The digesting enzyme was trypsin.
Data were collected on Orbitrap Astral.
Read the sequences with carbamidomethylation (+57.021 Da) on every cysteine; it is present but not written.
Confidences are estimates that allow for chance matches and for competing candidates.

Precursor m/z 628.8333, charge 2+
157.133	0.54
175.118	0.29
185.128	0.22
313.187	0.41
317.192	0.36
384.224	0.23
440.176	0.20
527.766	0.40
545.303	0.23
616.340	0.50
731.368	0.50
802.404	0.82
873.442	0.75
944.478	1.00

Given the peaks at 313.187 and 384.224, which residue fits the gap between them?
Subtraction gives 71.037, which matches the residue mass of alanine (A) (71.037).

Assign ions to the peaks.
175.118: y1
317.192: y3
545.303: y5
616.340: y6
731.368: y7
802.404: y8
873.442: y9
944.478: y10
185.128: b2
313.187: b3
384.224: b4
527.766: y11-H2O++
157.133: a2

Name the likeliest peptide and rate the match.
ALQAAADALDAAR - confident